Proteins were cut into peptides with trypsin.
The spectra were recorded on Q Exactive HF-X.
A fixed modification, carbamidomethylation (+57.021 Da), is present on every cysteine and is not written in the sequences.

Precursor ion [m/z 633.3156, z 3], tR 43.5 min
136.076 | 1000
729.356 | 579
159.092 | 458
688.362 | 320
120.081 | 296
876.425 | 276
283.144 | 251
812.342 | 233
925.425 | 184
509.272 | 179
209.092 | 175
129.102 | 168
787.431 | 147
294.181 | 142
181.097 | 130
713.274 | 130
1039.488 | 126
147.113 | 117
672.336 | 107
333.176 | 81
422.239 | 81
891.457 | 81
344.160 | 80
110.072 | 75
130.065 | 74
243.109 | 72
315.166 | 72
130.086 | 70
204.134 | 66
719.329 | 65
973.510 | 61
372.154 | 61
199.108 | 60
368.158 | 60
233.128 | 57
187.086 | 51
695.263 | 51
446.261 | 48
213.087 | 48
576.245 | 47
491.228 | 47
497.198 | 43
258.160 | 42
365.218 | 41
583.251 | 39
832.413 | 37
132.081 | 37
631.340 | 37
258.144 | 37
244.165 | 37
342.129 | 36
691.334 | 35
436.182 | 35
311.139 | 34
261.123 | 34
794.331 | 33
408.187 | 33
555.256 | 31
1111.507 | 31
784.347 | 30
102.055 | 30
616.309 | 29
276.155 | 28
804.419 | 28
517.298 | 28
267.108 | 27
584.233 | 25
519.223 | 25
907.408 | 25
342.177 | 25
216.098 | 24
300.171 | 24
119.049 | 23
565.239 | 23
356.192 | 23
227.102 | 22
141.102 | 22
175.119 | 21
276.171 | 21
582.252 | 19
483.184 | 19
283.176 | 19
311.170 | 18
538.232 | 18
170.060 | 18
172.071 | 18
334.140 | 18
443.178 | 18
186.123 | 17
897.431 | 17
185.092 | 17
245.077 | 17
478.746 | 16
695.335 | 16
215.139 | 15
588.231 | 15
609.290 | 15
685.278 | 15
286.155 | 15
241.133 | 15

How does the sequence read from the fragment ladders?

Given a precursor m/z of 633.3156 and a charge of 3+, the neutral mass equals 1896.925 Da.

y ladder as read from the C-terminus, with water plus a proton (19.018) as the base:
y1 147.113: +128.095 = K
y2 204.134: +57.021 = G
y3 333.176: +129.042 = E
y4 446.261: +113.085 = L/I
y5 517.298: +71.037 = A
y6 631.340: +114.042 = N
y7 688.362: +57.022 = G
y8 787.431: +99.069 = V
y9 973.510: +186.079 = W
What is left from the last y ion to MH+: 924.42 = an unresolved gap

b series from the N-terminal end, starting value H+ (1.007):
b(n) 368.158: +367.151 = an unresolved gap
b(n) 497.198: +129.040 = E
b(n) 584.233: +87.035 = S
b(n) 713.274: +129.041 = E
b(n) 812.342: +99.068 = V
b(n) 925.425: +113.083 = L/I
b(n) 1111.507: +186.082 = W

Partial sequence: <367.151>ESEVLWVGNALEGK. Leu and Ile weigh the same, so both are written L.

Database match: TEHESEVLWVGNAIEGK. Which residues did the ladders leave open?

The gap of 367.151 is TEH, calculated 367.149.
The peptide's calculated mass is 1896.922 Da.

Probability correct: 0.99
Labelled peaks: 102.055 immonium E, 110.072 immonium H, 129.102 y(1)-18, 130.086 y(1)-17, 147.113 y(1), 159.092 immonium W, 186.123 y(2)-18, 204.134 y(2), 213.087 b(2)-18, 243.109 int(GNA), 315.166 y(3)-18, 333.176 y(3), 342.177 int(VGNA), 356.192 int(GNAI), 368.158 b(3), 446.261 y(4), 478.746 y(9)-17^2, 483.184 int(EHES), 497.198 b(4), 517.298 y(5), 584.233 b(5), 631.340 y(6), 685.278 a(6), 688.362 y(7), 695.263 b(6)-18, 713.274 b(6), 784.347 a(7), 787.431 y(8), 794.331 b(7)-18, 812.342 b(7), 897.431 a(8), 907.408 b(8)-18, 925.425 b(8), 973.510 y(9), 1111.507 b(9)
Apparently also in the isolation window: EPYFGYSGAFK, 2+, precursor 633.30. Ions: 227.102 b(2), 294.181 y(2), 365.218 y(3), 422.239 y(4), 509.272 y(5), 672.336 y(6), 729.356 y(7), 876.425 y(8), 1039.488 y(9)